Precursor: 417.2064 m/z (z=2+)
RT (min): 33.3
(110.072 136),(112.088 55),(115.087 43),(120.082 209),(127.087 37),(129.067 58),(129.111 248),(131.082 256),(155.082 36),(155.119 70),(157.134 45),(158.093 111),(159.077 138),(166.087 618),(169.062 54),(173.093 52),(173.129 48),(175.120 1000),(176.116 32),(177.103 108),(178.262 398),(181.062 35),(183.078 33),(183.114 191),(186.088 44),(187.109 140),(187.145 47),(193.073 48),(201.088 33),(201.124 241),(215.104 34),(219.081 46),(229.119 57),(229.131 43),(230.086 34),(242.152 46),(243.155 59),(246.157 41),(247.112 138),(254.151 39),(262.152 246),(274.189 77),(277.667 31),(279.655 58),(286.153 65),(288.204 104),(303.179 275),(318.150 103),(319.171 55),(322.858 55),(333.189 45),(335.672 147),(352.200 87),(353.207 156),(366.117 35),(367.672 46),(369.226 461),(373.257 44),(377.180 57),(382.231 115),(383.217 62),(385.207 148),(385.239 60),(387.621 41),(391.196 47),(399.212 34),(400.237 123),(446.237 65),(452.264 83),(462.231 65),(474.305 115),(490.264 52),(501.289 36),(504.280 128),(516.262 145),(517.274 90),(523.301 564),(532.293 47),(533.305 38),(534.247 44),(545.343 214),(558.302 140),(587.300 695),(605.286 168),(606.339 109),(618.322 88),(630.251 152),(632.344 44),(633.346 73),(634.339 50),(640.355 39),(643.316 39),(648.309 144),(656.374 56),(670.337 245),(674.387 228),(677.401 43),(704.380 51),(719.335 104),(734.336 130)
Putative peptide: VM(+15.99)AM(+15.99)PPR - 99%
Modifications: oxidation on M2 and oxidation on M4
Formula: C34H60N10O10S2
Calculated monoisotopic mass: 832.3935 Da
Bond coverage: 5 of 6
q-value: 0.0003
From protein: Electron transfer flavoprotein alpha subunit protein (RHE_PD00225, Q8KIN9)
Protein positions: 193-199
Observed mass: 832.398 Da
Explained peaks: 112.088 (immonium R-NH3); 158.093 (y1-NH3); 175.120 (y1); 183.114 (b2-CH4SO); 247.112 (b2); 254.151 (b3-CH4SO); 318.150 (b3); 335.672 (y6-CH4SO(2+)); 352.200 (y3-NH3); 366.117 (internal-M(+15.99)AM(+15.99)); 367.672 (y6(2+)); 369.226 (y3); 385.207 (prec-CH4SO(2+)); 452.264 (y4-CH4SO); 516.262 (y4); 523.301 (y5-CH4SO); 587.300 (y5); 670.337 (y6-CH4SO); 734.336 (y6)

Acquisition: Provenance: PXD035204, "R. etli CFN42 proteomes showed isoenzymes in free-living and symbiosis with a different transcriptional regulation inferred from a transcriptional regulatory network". Derived from Rhizobium etli CFN 42. Sample details: strain: CFN42; material: bacteroids from root nodules; setting: symbiosis with Phaseolus vulgaris; time: 18 days post-inoculation. The digest was prepared with trypsin. Instrument: LTQ (fragmentation by HCD).